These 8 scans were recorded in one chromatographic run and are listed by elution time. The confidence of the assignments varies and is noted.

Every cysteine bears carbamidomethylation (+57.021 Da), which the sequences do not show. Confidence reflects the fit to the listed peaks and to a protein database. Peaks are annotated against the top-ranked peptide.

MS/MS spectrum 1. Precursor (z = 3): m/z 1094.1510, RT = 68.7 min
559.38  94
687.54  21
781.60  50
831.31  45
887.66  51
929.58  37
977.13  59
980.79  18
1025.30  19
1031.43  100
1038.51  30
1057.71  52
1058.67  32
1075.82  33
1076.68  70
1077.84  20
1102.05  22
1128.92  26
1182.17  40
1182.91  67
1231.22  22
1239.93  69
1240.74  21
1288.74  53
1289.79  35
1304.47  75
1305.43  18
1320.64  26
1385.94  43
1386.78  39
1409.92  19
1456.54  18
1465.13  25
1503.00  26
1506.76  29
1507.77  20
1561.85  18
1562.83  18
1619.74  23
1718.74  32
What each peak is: y5 (559.38), y6 (687.54), y8 (929.58), y10 (1057.71), y12 (1288.74), y14 (1561.85), y14^2 (781.60), y15^2 (831.31), y16^2 (887.66), y18^2 (980.79), y20^2 (1102.05), y21^2 (1182.17), y22^2 (1239.93), y23^2 (1304.47), y24^2 (1385.94), y26^2 (1465.13), y26^3 (977.13), y27^3 (1031.43), b11 (1320.64), b13 (1506.76), b14 (1619.74), b15 (1718.74), b18^2 (1076.68), b25^2 (1409.92), b27^2 (1503.00), y10 M+1 (1058.67), y12 M+1 (1289.79), b13 M+1 (1507.77), y14 M+1 (1562.83)
Assignment: TSYGTYEDCKDADIVCICAGANQKPGETR picked at isotope +1 [near certain, 98%]
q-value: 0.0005
Stretches of unproven order: T1-S2, G4-T5, K10-D11, A12-D13, C16-I17, G20-A21, N22-Q23, G26-E27, T28-R29

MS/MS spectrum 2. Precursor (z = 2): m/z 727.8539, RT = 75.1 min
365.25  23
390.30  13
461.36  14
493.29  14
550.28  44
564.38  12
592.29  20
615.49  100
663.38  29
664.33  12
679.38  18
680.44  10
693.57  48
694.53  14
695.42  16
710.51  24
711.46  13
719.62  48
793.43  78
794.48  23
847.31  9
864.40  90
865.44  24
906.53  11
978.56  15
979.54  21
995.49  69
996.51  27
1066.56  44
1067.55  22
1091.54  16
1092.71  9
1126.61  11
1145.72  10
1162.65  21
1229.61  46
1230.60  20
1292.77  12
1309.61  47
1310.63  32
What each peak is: y7 (793.43), y8^2 (461.36), y9 (978.56), y7 M+1 (794.48)
Assignment: SQNFGQVSN[Deamidated]AFVR [long shot, 25%] or something else [likely, 75%]

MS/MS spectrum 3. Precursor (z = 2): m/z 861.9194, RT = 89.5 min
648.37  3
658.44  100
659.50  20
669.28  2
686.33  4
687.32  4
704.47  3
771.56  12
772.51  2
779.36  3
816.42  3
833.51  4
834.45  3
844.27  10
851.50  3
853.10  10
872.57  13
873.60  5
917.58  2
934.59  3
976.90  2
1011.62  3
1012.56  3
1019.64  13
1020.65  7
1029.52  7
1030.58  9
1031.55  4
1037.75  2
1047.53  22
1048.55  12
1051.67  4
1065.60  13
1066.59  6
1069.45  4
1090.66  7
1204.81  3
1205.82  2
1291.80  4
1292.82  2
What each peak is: y6 (658.44), y7 (771.56), y8 (872.57), y9 (1019.64), y10 (1090.66), y11 (1204.81), y12 (1291.80), b8 (704.47), b9 (851.50), b11 (1065.60), b8-H2O (686.33), b8-NH3 (687.32), b9-H2O (833.51), b10-H2O (934.59), b11-H2O (1047.53), p-H2O^2 (853.10), y6 M+1 (659.50), y7 M+1 (772.51), y8 M+1 (873.60), y9 M+1 (1020.65), b11 M+1 (1066.59), y11 M+1 (1205.82), y12 M+1 (1292.82)
Assignment: TN[Deamidated]GGTSNAFTIPGTEVR [likely, 80%] or something else [long shot, 20%]

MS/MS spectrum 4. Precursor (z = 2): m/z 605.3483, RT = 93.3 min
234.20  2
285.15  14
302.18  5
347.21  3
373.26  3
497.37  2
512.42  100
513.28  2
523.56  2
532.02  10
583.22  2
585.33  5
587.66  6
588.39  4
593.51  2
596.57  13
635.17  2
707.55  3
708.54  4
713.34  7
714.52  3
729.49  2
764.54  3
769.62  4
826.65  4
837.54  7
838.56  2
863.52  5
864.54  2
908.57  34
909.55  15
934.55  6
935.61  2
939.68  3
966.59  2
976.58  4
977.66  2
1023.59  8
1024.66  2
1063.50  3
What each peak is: y2 (234.20), y3 (347.21), y6 (708.54), y7 (837.54), y8 (908.57), b2 (302.18), b3 (373.26), b6 (764.54), b7 (863.52), b8 (976.58), b9 (1063.50), b2-NH3 (285.15), p-H2O^2 (596.57), y7 M+1 (838.56), b7 M+1 (864.54), y8 M+1 (909.55), b8 M+1 (977.66)
Assignment: [Delta:H(2)C(2)]-FKAEVYVLSK [likely, 70%] or something else [long shot, 30%]

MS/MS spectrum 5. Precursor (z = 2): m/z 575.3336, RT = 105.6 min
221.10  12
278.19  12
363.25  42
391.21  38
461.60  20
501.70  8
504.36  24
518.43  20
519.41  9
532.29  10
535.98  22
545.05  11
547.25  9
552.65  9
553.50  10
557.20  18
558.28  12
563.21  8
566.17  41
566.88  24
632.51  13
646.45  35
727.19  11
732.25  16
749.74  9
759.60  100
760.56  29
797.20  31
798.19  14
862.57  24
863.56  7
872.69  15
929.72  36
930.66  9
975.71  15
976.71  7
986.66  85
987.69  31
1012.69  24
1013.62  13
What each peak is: y4 (518.43), y5 (646.45), y6 (759.60), y7 (872.69), y8 (929.72), y9 (986.66), b2 (221.10), b3 (278.19), b4 (391.21), b5 (504.36), b6 (632.51), b8 (862.57), b9 (975.71), p-H2O^2 (566.17), y4 M+1 (519.41), y6 M+1 (760.56), b8 M+1 (863.56), y8 M+1 (930.66), b9 M+1 (976.71), y9 M+1 (987.69)
Assignment: [Delta:H(2)C(2)]-HGGILQMVLR [very likely, 85%] or something else [long shot, 15%]
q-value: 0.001
Stretches of unproven order: M7-V8

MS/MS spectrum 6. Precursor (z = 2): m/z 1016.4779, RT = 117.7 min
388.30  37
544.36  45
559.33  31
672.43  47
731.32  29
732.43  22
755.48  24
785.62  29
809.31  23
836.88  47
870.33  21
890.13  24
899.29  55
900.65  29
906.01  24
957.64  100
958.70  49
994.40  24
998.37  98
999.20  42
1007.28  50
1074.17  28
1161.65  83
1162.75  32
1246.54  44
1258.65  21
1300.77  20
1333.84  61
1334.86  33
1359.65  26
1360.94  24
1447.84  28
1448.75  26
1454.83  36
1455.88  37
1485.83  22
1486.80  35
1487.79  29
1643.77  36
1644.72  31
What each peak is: y3 (388.30), y5 (544.36), y6 (672.43), y7 (785.62), y8 (900.65), y9 (957.64), y11 (1161.65), y13 (1333.84), y14 (1447.84), y17^2 (899.29), b7 (755.48), b8 (870.33), b12 (1246.54), b13 (1359.65), b16 (1643.77), y12-H2O (1258.65), y17-H2O^2 (890.13), p-H2O^2 (1007.28), y9 M+1 (958.70), y11 M+1 (1162.75), y13 M+1 (1334.86), y14 M+1 (1448.75), b16 M+1 (1644.72)
Assignment: SFYDANGDGFGDLQGVIQK picked at isotope +1 [near certain, 99%]
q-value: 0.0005
Stretches of unproven order: S1-F2, Y3-A5, G9-F10, G15-V16, I17-K19

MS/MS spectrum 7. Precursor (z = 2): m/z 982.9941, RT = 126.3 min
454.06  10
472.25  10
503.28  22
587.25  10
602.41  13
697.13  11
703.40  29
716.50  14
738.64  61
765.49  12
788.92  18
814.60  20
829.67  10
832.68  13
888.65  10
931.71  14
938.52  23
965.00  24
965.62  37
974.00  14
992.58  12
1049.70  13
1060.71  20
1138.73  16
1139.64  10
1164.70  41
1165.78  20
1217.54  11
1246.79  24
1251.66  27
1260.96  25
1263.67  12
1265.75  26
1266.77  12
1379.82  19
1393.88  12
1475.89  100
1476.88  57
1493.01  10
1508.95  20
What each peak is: y6 (716.50), y7 (829.67), y8 (992.58), y9 (1049.70), y10 (1164.70), y11 (1265.75), y13 (1475.89), y13^2 (738.64), y14^2 (788.92), y15^2 (832.68), b5-H2O (472.25), b6 or y5 (587.25), p-H2O^2 (974.00), y10 M+1 (1165.78), y11 M+1 (1266.77), y13 M+1 (1476.88)
Assignment: DSVSTPLTN[Deamidated]GYIEIVEAR [near certain, 99%]
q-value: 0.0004
Stretches of unproven order: D1-V3, P6-L7, E13-R18

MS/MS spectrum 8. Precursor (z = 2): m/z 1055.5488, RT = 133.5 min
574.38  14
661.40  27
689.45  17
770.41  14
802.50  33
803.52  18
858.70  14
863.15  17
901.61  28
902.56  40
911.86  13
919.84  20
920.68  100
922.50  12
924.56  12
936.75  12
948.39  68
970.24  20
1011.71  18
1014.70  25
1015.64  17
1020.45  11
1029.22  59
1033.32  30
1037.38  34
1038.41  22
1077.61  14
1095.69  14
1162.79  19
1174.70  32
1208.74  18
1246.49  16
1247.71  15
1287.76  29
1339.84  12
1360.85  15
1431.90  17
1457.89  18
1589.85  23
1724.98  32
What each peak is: y6 (661.40), y9 (948.39), y11 (1174.70), y12 (1287.76), y14 (1457.89), y17 (1724.98), y17^2 (863.15), b10 (936.75), b12 (1162.79), b15-H2O (1431.90)
Assignment: QGVTPGLAVILIGDDPASHSY [toss-up, 60%] or something else [toss-up, 40%]

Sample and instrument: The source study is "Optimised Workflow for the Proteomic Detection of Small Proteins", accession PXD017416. organism=Bacillus subtilis subsp. subtilis str. 168. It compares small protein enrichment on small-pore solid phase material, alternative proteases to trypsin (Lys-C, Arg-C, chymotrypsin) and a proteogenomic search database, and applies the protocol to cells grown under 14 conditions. Conditions of this sample: strain: 168 trp+; material: cells; extract: trypsin digest; method: LTQ Orbitrap Elite, CID. Enzymatic digestion was performed using trypsin. Which fragmentation method? CID. MS2 resolution: low (0.5 m/z tolerance).